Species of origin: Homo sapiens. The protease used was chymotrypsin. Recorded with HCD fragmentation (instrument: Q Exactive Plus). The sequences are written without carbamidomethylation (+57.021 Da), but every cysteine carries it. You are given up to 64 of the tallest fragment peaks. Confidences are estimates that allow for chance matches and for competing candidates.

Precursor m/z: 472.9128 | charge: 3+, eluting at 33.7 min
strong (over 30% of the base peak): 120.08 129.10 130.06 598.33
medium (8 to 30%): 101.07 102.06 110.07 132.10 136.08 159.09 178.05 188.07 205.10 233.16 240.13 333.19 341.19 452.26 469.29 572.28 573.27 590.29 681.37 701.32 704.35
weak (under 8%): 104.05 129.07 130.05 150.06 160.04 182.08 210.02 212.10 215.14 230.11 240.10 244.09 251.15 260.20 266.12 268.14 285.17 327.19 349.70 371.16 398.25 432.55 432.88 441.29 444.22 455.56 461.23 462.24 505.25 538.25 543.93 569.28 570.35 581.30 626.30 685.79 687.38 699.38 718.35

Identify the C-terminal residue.
Tryptophan [W].

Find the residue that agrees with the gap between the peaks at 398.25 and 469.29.
Measured gap 71.04 versus residue mass 71.04: a match to alanine (A).

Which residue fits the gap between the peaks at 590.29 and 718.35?
The match is glutamine (Q): gap 128.06, residue mass 128.06.

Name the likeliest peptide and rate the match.
#1 QRLAETQQEKW - 99%

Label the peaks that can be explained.
205.10 = y1 | 333.19 = y2 | 462.24 = y3 | 590.29 = y4 | 718.35 = y5 | 285.17 = b2 | 398.25 = b3 | 469.29 = b4 | 598.33 = b5 | 699.38 = b6 | 444.22 = y3-18 | 572.28 = y4-18 | 573.27 = y4-17 | 701.32 = y5-17 | 268.14 = b2-17 | 452.26 = b4-17 | 581.30 = b5-17 | 681.37 = b6-18 | 341.19 = b6-18^2 | 101.07 = a1 | 441.29 = a4 | 102.06 = imm(E) | 159.09 = imm(W)

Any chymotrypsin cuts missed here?
It contains 1, located after L3.

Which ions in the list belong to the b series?
b2, b3, b4, b5 and b6.